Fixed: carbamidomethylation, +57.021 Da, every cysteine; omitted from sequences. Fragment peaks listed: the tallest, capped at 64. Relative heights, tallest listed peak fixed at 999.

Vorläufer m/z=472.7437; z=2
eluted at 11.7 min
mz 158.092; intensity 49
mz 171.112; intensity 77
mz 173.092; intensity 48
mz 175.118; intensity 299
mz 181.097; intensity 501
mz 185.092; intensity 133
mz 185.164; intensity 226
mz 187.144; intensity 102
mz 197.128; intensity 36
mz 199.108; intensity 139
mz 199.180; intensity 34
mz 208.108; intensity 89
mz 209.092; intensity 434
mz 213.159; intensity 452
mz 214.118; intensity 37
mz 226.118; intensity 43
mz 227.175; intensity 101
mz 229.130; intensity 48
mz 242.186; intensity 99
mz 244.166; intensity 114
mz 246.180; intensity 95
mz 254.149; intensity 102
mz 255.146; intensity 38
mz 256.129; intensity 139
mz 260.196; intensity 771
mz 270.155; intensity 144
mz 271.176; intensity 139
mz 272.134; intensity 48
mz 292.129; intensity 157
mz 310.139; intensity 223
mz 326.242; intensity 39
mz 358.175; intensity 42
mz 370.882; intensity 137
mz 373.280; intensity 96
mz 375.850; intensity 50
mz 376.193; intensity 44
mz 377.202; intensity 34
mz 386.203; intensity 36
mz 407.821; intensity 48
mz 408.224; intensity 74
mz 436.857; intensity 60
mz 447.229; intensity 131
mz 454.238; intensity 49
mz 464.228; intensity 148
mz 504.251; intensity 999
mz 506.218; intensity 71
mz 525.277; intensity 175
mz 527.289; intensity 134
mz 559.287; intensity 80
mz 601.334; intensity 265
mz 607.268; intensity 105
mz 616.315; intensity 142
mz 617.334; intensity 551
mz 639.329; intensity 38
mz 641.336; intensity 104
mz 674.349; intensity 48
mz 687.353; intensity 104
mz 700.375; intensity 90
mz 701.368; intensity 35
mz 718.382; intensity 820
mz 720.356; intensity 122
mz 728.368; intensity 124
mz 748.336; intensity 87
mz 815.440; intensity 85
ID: (ac)-SPTLGASNR [99%]
Molecular formula: C38H65N13O15
Monoisotopic mass: 943.4723 Da
Precursor error: +0.6 ppm
Share of listed intensity explained: 42%
Bonds covered: 7 of 8
Source protein: Myeloperoxidase (MPO, P05164)
Position in protein: 185-193
Species: Homo sapiens
Residues whose order the peaks leave open: S7-N8
Peak identities:
y1-NH3+ 158.092
int(LG) 171.112
y1+ 175.118
a2+ 199.108
b2-H2O+ 209.092
y2-NH3+ 272.134
b3-H2O+ 310.139
y3+ 376.193
y8++ 408.224
y4+ 447.229
prec-NH3++ 464.228
y5+ 504.251
y6+ 617.334
y7-H2O+ 700.375
y7+ 718.382
y8+ 815.440

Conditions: Sample species: Homo sapiens. Sample details: material: monocyte culture supernatant (secretome); method: SDS-PAGE in-gel digest, nanoLC-MS/MS Q Exactive HCD, label-free. The protein sample was treated with trypsin for digestion. Fragmentation method: HCD.